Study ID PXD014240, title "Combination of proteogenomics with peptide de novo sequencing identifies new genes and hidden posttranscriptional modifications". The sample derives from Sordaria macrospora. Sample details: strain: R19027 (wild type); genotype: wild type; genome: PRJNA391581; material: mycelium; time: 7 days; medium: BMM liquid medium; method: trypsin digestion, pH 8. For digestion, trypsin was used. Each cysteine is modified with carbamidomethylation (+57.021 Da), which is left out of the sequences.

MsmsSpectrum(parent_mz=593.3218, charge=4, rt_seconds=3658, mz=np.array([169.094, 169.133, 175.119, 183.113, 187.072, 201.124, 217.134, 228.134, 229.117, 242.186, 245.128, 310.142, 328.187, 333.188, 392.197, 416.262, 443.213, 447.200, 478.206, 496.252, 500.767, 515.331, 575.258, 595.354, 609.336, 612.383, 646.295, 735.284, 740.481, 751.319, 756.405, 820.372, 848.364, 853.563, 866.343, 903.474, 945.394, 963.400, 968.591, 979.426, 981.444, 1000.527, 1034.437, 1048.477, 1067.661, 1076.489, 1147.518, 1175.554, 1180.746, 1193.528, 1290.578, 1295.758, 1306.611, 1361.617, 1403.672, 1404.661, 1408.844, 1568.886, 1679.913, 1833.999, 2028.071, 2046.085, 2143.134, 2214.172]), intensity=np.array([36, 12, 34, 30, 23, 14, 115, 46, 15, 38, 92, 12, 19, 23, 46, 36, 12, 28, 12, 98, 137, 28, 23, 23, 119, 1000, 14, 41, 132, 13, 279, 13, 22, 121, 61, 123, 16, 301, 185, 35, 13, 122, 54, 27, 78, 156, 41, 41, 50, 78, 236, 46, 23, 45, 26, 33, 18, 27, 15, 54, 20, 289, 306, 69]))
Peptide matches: {"GVAPPDHQCLDLVDLKPVLQR": "high, 99%"}
Elemental formula: C104H172N30O31S
Monoisotopic mass: 2369.2526 Da
Explained intensity: 53%
Bond coverage: 16 of 20
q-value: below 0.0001
Taxon: Sordaria macrospora
Order not shown by the fragments: G1-V2, P5-D6, H7-Q8, L19-Q20
Fragment assignments: 175.119 [y1], 201.124 [internal LD-CO], 228.134 [b3], 229.117 [internal LD], 242.186 [internal LK], 310.142 [internal PPD], 328.187 [internal DLV], 416.262 [y3], 443.213 [internal DLVD], 447.200 [internal PPDH], 478.206 [internal PDHQ], 515.331 [y4], 575.258 [internal PPDHQ], 595.354 [y5-NH3], 612.383 [y5], 735.284 [internal PPDHQC], 740.481 [y6], 751.319 [internal PDHQCL], 853.563 [y7], 945.394 [b9-NH3], 968.591 [y8], 1067.661 [y9], 1180.746 [y10], 1295.758 [y11], 1408.844 [y12], 1568.886 [y13], 1679.913 [y14-NH3], 1833.999 [y15], 2028.071 [y17-H2O], 2046.085 [y17], 2143.134 [y18], 2214.172 [y19]